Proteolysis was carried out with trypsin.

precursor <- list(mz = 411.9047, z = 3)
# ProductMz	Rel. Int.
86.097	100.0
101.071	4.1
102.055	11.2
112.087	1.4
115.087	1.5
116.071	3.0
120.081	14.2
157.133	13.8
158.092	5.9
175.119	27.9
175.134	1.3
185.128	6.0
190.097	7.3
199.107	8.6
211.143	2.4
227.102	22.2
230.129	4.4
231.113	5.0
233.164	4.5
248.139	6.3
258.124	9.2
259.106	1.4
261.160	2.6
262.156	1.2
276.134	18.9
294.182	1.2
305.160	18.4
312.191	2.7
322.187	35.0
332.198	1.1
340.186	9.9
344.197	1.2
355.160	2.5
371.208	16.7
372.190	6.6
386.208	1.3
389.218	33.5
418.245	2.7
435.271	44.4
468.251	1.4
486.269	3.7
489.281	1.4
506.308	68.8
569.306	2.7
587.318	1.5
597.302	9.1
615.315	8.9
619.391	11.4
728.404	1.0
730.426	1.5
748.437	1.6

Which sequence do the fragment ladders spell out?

With m/z 411.9047 and charge 3+, the precursor has a neutral mass of 1232.692 Da.

y series | from C-terminus | start H2O + H+ (19.018):
y1 175.119: +156.101 = R
y2 322.187: +147.068 = F
y3 435.271: +113.084 = L/I
y4 506.308: +71.037 = A
y5 619.391: +113.083 = L/I
y6 748.437: +129.046 = E
From the last y ion up to MH+: 485.26 = a stretch of undetermined residues

The b ions, taken from the N-terminus, build up from a proton (1.007):
b2 276.134: +275.127 = a gap that could be F + Q, or K + M(+15.99)
b3 389.218: +113.084 = L/I
b4 486.269: +97.051 = P
b5 615.315: +129.046 = E
b6 728.404: +113.089 = L/I

Result: (275.127 Da)LPELALFR, incomplete where a mass is shown. L stands for leucine or isoleucine, which have the same mass.

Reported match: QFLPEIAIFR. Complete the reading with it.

QF weighs 275.127, for the gap of 275.127.
The whole peptide comes to 1232.692 Da, against 1232.692 measured.

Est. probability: 99%
Annotation: 86.10 imm L/I, 101.07 a(1), 102.06 imm E, 112.09 imm R-NH3, 120.08 imm F, 157.13 internal IA-CO, 158.09 y(1)-NH3, 175.12 y(1), 185.13 internal IA, 199.11 internal PE-CO, 211.14 internal LP, 227.10 internal PE, 233.16 internal FL-CO, 248.14 a(2), 258.12 b(2)-H2O, 259.11 b(2)-NH3, 261.16 internal FL, 276.13 b(2), 305.16 y(2)-NH3, 322.19 y(2), 332.20 internal AIF, 340.19 internal LPE, 371.21 b(3)-H2O, 372.19 b(3)-NH3, 389.22 b(3), 418.25 y(3)-NH3, 435.27 y(3), 486.27 b(4), 489.28 y(4)-NH3, 506.31 y(4), 587.32 a(5), 597.30 b(5)-H2O, 615.32 b(5), 619.39 y(5), 728.40 b(6), 730.43 y(6)-H2O, 748.44 y(6)